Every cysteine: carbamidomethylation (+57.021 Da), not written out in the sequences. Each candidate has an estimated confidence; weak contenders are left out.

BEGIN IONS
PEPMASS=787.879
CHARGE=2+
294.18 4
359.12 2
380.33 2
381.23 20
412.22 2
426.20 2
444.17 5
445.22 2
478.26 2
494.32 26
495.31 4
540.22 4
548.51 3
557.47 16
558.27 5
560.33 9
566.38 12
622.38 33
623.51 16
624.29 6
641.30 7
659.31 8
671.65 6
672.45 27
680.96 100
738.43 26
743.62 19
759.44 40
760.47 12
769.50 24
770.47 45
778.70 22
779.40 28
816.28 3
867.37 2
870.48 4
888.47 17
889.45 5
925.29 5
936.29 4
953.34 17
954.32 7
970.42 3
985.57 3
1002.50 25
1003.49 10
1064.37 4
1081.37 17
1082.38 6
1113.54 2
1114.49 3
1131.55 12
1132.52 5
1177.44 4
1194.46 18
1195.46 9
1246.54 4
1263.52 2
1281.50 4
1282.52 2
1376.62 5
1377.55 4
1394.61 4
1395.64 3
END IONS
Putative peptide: VDNDENEHQLSLR[+6.0201] (prob. 99%)
Formula: C57[13C]6H101N21O26 | Monoisotopic mass: 1573.7428 Da | Explained intensity: 72% | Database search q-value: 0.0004 | Source protein: Nucleophosmin (NPM1, P06748) | Protein positions: 33-45
Peak annotations:
294.18	y2
380.33	y6^2
381.23	y3
426.20	b4-18
444.17	b4
494.32	y4
495.31	y4 isotope
557.47	y9-18^2
566.38	y9^2
622.38	y5
623.51	y5 isotope
680.96	y11^2
738.43	y12^2
759.44	y6
760.47	y6 isotope
778.70	p-18^2
816.28	b7
870.48	y7-18
888.47	y7
889.45	y7 isotope
925.29	a8
936.29	b8-17
953.34	b8
954.32	b8 isotope
985.57	y8-17
1002.50	y8
1003.49	y8 isotope
1064.37	b9-17
1081.37	b9
1082.38	b9 isotope
1113.54	y9-18
1114.49	y9-17
1131.55	y9
1132.52	y9 isotope
1177.44	b10-17
1194.46	b10
1195.46	b10 isotope
1246.54	y10
1263.52	b11-18
1281.50	b11
1282.52	b11 isotope
1376.62	b12-18
1394.61	b12
1395.64	b12 isotope

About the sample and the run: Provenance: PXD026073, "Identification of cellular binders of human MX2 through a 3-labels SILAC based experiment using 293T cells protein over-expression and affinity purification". organism=Homo sapiens. Protein digestion was performed with trypsin. The instrument used was LTQ Orbitrap Velos. Fragments were measured at unit resolution, so match them within 0.5 m/z.